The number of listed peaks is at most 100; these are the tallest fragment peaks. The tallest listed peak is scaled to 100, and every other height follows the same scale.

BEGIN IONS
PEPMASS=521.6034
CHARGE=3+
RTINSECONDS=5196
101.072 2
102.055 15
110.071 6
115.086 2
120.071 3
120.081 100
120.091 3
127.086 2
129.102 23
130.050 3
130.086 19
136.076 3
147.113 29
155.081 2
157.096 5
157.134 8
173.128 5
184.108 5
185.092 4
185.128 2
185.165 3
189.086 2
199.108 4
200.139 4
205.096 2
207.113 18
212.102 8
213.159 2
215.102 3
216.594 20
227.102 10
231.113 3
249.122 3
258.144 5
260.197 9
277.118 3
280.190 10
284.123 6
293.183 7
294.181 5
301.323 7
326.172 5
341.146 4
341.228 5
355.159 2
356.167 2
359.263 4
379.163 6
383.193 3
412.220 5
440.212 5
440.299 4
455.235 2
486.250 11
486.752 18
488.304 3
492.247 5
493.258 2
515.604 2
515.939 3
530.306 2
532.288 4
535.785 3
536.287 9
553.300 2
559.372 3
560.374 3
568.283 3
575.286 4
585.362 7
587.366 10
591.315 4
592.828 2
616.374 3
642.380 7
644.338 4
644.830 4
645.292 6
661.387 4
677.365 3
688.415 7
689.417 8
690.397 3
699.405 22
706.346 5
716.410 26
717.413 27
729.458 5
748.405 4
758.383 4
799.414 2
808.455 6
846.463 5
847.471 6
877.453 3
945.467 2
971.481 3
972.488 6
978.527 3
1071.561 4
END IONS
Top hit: [Gln->pyro-Glu]-QTFERLVDVICEK - 95%
Modifications: cyclisation to pyroglutamate on the N-terminus
Backbone bonds with an ion: 7 of 12
From protein: Ras-related protein Rab-3A (Rab3a, P63011)
Taxon: Mus musculus
Residues whose order the peaks leave open: Q1-R5, C11-E12
What each peak is: Q immonium 101.07 | E immonium 102.06 | F immonium 120.08 | y1-H2O 129.10 | y1-NH3 130.09 | y1 147.11 | a2 185.09 | y2-H2O 258.14 | y3 379.16 | b8(2+) 486.75 | y4 492.25 | prec-H2O(3+) 515.60 | prec-H2O(3+) iso1 515.94 | b9(2+) 536.29 | y5 591.32 | b10(2+) 592.83 | b5 645.29 | y6 706.35 | b6 758.38 | b8 972.49 | b9 1071.56
Looks chimeric with: AIRVFEFGGPEVLK/3 at m/z 521.30, with b2 185.13 | y2 260.20 | b3 341.23 | y3 359.26 | b4 440.30 | y5 585.36 | b5 587.37 | y6 642.38 | y7 699.41 | b6 716.41

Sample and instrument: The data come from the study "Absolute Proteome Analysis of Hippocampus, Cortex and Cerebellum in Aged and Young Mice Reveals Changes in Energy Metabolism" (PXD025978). Organism of origin: Mus musculus. Proteins were digested with trypsin. The mass spectrometer used was Q Exactive HF, with HCD as the fragmentation method.